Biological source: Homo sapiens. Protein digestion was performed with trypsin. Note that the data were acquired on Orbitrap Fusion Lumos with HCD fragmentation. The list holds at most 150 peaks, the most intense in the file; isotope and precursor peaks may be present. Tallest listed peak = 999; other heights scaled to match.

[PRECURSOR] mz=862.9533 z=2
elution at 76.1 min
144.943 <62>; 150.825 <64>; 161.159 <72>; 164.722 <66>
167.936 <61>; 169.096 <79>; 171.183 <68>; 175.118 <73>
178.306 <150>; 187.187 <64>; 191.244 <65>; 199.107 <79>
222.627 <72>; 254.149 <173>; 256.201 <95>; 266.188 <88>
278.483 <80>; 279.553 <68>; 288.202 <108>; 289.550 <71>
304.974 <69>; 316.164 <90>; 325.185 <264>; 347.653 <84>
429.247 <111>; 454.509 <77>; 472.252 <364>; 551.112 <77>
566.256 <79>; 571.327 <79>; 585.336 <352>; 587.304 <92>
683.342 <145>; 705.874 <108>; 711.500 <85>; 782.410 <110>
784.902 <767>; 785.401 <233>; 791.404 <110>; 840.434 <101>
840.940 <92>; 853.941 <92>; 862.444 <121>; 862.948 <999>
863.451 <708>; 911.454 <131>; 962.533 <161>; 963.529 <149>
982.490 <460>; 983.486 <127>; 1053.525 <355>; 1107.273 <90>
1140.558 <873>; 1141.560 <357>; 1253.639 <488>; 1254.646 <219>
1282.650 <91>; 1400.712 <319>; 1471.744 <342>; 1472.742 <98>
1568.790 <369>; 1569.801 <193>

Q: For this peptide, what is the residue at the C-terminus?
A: The residue is arginine (R).

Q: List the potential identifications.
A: (+57.02)-VPAFLSAAEVEEHLR
Conf.: probable, 90%
Other contenders: none

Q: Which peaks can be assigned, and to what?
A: 169.096 PA internal, 175.118 y1, 254.149 b2, 288.202 y2, 316.164 PAF internal, 325.185 b3, 429.247 PAFL internal, 472.252 b4, 585.336 b5, 683.342 y5, 782.410 y6, 784.902 y14 2+, 785.401 y14 2+ 13C, 853.941 precursor-H2O 2+, 862.948 precursor 2+, 863.451 precursor 2+ 13C, 911.454 y7, 982.490 y8, 983.486 y8 13C, 1053.525 y9, 1140.558 y10, 1141.560 y10 13C, 1253.639 y11, 1254.646 y11 13C, 1400.712 y12, 1471.744 y13, 1472.742 y13 13C, 1568.790 y14, 1569.801 y14 13C

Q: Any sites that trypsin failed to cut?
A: Missed cleavages: none.

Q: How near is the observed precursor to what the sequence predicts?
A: The m/z should be 862.9519 in theory, so the error is +1.6 ppm.

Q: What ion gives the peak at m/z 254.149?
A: m/z 254.149 is identified as b2, representing the first 2 residues (VP), charge 1+.